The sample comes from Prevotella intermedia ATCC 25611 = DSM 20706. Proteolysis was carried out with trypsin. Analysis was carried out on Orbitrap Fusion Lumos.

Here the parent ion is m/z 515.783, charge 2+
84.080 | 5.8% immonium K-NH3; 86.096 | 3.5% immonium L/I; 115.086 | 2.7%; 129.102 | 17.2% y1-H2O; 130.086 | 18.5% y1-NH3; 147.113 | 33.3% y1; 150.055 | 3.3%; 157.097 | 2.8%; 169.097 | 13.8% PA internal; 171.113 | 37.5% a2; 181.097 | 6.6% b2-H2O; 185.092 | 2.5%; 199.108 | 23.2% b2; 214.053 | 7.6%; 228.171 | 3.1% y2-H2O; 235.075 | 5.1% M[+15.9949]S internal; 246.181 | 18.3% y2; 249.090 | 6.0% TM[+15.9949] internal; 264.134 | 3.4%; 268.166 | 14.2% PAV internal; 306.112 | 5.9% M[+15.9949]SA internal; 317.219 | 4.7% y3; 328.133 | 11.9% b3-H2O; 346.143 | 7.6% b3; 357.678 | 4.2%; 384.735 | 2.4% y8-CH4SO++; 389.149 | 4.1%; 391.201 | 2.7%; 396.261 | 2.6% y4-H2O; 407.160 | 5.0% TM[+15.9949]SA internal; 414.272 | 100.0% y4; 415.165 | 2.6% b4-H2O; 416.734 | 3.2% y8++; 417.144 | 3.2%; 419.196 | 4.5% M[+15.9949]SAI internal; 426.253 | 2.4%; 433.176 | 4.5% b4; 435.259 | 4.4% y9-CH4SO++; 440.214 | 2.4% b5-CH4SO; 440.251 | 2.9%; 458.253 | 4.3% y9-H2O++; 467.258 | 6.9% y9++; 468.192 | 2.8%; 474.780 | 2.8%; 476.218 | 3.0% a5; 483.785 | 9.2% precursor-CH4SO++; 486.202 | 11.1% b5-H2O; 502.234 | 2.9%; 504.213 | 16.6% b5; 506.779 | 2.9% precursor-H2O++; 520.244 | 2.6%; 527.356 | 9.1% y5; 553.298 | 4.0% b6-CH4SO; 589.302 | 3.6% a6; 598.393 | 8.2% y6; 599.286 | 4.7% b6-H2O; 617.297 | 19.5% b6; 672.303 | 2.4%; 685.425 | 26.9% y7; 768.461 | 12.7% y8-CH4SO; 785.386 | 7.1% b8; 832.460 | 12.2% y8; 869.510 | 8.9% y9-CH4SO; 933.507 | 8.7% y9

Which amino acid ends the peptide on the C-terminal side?
K (lysine).

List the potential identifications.
PTM[+15.9949]SAIPAVK
How sure: confident